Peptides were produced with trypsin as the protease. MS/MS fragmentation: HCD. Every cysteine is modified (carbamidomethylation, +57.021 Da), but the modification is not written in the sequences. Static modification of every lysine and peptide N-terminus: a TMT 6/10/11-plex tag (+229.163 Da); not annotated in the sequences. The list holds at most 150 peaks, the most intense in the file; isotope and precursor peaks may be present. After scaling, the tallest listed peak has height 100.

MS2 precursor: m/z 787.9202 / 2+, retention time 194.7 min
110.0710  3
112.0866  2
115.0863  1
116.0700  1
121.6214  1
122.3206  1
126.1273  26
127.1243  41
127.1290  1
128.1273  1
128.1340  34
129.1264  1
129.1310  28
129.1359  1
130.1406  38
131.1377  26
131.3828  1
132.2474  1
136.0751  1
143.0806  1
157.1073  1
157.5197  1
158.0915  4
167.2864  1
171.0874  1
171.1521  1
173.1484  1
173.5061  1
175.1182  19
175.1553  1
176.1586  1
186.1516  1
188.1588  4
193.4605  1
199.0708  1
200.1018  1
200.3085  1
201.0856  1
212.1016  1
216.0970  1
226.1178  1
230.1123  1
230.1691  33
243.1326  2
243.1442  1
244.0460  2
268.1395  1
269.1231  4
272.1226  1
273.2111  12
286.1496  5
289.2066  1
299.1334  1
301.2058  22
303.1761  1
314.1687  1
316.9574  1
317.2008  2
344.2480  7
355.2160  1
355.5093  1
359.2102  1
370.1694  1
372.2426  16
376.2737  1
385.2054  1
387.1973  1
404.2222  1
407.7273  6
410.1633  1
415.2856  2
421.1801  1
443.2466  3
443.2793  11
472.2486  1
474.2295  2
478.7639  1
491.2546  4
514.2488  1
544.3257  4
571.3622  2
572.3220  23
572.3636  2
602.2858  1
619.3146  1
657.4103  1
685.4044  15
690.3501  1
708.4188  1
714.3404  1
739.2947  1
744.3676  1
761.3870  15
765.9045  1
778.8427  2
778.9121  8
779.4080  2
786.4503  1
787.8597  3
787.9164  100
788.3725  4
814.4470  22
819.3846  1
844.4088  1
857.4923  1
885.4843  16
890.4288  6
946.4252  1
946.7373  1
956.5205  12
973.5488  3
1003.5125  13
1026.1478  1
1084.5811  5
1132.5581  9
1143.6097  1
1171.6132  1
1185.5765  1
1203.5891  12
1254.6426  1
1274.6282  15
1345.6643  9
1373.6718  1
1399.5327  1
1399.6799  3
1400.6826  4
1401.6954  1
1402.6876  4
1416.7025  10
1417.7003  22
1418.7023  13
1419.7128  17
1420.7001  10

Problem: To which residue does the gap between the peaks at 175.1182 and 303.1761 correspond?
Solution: With a residue mass of 128.0586, glutamine (Q) matches the gap of 128.0579.

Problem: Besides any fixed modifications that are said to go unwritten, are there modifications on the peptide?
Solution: No, nothing to report.

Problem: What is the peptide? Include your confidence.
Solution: AAAELEAAQSTQR
Reliability: very high, 99%

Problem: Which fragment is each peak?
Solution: 175.1182 y1, 303.1761 y2, 404.2222 y3, 491.2546 y4, 619.3146 y5, 690.3501 y6, 761.3870 y7, 890.4288 y8, 1003.5125 y9, 1132.5581 y10, 1203.5891 y11, 1274.6282 y12, 301.2058 b1, 372.2426 b2, 443.2793 b3, 572.3220 b4, 685.4044 b5, 814.4470 b6, 885.4843 b7, 956.5205 b8, 1084.5811 b9, 1171.6132 b10, 157.1073 y1-H2O, 158.0915 y1-NH3, 286.1496 y2-NH3, 387.1973 y3-NH3, 474.2295 y4-NH3, 602.2858 y5-NH3, 744.3676 y7-NH3, 1185.5765 y11-H2O, 1254.6426 b11-H2O, 273.2111 a1, 344.2480 a2, 415.2856 a3, 544.3257 a4, 657.4103 a5, 786.4503 a6, 857.4923 a7, 1143.6097 a10, 778.9121 parent-H2O 2+, 787.9164 parent 2+, 115.0863 int AA-CO, 143.0806 int AA, 200.1018 int AQ, 201.0856 int AE, 212.1016 int TQ-H2O, 216.0970 int QS, 230.1123 int TQ, 243.1326 int EL, 272.1226 int AAE, 314.1687 int AEL, 385.2054 int AAEL, 112.0866 R-NH3 immonium, 230.1691 cleaved tag, 126.1273 reporter, 127.1243 reporter, 127.1290 reporter, 128.1273 reporter, 128.1340 reporter, 129.1264 reporter, 129.1310 reporter, 129.1359 reporter, 130.1406 reporter, 131.1377 reporter, 779.4080 parent-H2O 2+ iso1

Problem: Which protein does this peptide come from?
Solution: Uncharacterized protein (CHLRE_03g159000v5, A0A2K3DW89), residues 1739 to 1751.

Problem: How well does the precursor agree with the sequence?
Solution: theoretical_mz=787.9204; error=-0.3 ppm.

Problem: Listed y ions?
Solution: y1, y2, y3, y4, y5, y6, y7, y8, y9, y10, y11 and y12.